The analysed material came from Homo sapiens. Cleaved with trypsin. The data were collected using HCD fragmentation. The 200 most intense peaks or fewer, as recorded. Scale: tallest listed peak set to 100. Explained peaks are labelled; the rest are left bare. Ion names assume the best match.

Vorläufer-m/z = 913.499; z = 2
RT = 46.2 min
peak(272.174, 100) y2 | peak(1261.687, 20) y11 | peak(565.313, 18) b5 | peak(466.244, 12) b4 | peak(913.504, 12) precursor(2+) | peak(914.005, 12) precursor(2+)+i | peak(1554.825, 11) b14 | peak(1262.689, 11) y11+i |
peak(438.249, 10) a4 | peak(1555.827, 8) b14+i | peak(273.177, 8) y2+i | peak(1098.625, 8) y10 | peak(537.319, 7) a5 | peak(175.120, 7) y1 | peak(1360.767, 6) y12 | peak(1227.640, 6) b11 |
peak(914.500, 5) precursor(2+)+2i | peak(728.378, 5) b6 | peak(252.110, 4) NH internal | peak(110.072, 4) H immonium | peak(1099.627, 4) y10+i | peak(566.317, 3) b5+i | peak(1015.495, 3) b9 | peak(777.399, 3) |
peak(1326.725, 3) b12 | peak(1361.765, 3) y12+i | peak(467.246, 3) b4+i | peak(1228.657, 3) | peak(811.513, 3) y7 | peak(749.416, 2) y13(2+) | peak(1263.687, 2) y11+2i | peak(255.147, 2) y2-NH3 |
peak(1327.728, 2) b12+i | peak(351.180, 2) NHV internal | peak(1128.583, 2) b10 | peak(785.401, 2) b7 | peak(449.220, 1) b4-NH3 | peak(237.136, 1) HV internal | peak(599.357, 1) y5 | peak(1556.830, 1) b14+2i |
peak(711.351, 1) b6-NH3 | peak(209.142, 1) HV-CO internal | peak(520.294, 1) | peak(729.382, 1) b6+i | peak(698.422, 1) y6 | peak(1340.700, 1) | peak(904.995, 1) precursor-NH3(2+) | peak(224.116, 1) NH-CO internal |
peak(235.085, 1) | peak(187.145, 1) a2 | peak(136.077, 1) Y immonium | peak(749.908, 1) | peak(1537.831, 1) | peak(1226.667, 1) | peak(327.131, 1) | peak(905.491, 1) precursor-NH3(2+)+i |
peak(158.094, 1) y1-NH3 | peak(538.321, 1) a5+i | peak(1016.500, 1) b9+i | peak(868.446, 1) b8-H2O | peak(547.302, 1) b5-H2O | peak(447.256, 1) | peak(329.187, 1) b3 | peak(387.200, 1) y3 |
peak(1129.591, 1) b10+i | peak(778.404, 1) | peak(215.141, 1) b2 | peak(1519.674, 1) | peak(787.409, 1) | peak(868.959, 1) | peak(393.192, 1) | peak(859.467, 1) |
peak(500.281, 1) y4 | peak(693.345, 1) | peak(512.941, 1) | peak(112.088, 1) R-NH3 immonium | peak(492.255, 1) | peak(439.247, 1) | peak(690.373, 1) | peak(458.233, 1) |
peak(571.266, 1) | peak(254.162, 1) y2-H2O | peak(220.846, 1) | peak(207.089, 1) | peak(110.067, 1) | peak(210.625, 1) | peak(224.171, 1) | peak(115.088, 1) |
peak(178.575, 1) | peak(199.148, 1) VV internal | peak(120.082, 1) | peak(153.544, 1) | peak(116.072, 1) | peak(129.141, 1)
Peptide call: TLNHVYGTELVVLDPR
How sure: 99%
Could also be: none
PTMs: none
Formula: C82H132N22O25
Share of listed intensity explained: 93%
Bonds covered: 13 of 15
Protein: Melanoma-associated antigen E1 (MAGEE1, Q9HCI5)
Species: Homo sapiens